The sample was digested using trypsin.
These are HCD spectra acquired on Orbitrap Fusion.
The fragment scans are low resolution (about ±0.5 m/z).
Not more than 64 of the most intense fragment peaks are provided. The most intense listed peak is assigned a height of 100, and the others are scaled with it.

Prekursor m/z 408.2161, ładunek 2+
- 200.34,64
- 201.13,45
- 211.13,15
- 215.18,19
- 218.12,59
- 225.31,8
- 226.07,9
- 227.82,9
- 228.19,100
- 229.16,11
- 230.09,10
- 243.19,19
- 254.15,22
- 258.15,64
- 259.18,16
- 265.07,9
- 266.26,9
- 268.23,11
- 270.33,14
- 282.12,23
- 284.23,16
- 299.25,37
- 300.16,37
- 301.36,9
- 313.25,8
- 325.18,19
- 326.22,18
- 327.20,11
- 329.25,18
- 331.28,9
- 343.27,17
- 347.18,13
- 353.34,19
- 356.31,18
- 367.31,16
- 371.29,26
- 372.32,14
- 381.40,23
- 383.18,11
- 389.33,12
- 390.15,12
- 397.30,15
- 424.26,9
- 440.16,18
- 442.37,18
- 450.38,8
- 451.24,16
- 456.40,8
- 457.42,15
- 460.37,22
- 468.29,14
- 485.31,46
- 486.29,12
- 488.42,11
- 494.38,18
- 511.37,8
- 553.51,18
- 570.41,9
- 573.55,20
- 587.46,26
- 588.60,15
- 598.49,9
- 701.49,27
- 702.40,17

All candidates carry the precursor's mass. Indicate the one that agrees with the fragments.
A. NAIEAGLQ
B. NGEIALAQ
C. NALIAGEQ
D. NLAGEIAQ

D
For the b and y ions, the match counts are 2 for A, 6 for B, 2 for C and 10 for D.

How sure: very high, 98%
Peak annotations:
218.12	y2 +AQ
331.28	y3 +I
460.37	y4 +E
701.49	y7 +LAG
228.19	b2 +NL
299.25	b3 +A
356.31	b4 +G
485.31	b5 +E
313.25	y3-H2O
211.13	b2-NH3
282.12	b3-NH3
468.29	b5-NH3
200.34	a2
486.29	b5 13C